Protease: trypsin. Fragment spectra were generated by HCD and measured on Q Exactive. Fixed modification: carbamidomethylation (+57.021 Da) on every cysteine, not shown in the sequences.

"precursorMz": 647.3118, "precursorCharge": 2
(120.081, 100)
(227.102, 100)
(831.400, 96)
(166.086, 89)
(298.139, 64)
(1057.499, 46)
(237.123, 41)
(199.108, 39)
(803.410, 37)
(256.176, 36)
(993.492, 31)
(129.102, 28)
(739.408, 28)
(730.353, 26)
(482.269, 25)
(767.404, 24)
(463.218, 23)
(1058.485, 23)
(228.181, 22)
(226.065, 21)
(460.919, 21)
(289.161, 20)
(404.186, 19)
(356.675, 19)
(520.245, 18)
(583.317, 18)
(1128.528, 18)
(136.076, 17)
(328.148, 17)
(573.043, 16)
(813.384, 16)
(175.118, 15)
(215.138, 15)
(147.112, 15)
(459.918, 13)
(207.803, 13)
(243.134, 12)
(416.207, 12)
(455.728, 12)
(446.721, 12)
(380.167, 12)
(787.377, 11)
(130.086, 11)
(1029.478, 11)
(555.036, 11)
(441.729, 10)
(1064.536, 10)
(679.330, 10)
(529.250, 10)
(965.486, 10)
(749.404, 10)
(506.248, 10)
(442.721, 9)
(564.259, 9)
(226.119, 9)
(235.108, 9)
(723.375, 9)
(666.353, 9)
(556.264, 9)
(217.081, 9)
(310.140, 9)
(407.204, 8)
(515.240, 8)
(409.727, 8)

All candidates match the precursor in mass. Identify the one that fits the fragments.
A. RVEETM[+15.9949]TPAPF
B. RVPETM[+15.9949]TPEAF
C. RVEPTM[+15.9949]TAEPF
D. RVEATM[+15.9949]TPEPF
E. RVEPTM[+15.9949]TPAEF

RVPETM[+15.9949]TPEAF, option B.

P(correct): 99%
Assignments: y1 (166.086); y2 (237.123); y4 (463.218); y5 (564.259); b2 (256.176); b4 (482.269); b5 (583.317); b6 (730.353); b7 (831.400); b7^2+ (416.207); b9 (1057.499); b9^2+ (529.250); b10 (1128.528); b6-CH4SO (666.353); b6-H2O^2+ (356.675); b7-CH4SO (767.404); b7-H2O (813.384); b7-H2O^2+ (407.204); b8-H2O^2+ (455.728); b9-CH4SO (993.492); b9-H2O^2+ (520.245); b10-CH4SO (1064.536); a2 (228.181); a7 (803.410); int(TP) (199.108); int(PE) (227.102); int(PEA) (298.139); int(PET-H2O) (310.140); int(PET) (328.148); immonium F (120.081)